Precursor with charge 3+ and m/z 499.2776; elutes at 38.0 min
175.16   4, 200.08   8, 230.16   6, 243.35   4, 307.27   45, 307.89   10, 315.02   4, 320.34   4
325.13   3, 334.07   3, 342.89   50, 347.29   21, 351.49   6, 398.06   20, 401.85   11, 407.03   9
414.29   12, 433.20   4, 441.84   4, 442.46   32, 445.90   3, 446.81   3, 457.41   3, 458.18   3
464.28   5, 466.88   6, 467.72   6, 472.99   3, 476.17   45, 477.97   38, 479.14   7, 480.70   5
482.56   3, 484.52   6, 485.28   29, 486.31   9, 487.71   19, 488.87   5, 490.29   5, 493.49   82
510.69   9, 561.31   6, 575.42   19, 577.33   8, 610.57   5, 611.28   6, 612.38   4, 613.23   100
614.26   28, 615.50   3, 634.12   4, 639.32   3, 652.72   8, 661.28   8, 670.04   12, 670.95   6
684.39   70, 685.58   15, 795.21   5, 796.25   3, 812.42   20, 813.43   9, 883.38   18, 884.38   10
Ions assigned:
y1 +R 175.16
y3 +AT 347.29
y4 +E 476.17
y5 +H 613.23
y6^2 +A 342.89
y11^2 577.33
b2 +(tmt)-LA 414.29
b3 +A 485.28
b8^2 510.69
b9^2 +E 575.42
b11^2 +AT 661.28
y4-H2O 458.18
y5^2 or b4^2 307.27
b6^2 or y7^2 407.03
y8^2 or b7^2 442.46
b5 or y6 684.39
b6 or y7 812.42
y8 or b7 883.38
precursor-H2O^3 493.49
b3+i 486.31
y5+i 614.26
Potential peptides:
  (tmt)-LAAQAQAHEATR (very strong, 99%)
Molecular formula: C60[13C]4H107N20[15N]O20; Theoretical neutral mass: 1494.8106 Da; Precursor error: +0.3 ppm; Bonds covered: 8 of 11; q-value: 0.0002; Source protein: Centriolar satellite-associated tubulin polyglutamylase complex regulator 1 (PAPYR_6504, A0ABQ8UI17); Taxon: Paratrimastix pyriformis; Stretches of unproven order: Q4-Q6, A10-T11

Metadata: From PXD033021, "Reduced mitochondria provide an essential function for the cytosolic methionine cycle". Sample source (organism): Paratrimastix pyriformis. Sample details: material: cells; tmt channels: differential centrifugation subcellular fractions (LOPIT). The proteins had been digested by trypsin. Peptides were fragmented with CID and the spectra were recorded on Orbitrap Fusion. Low-resolution MS/MS; allow 0.5 m/z on fragment masses.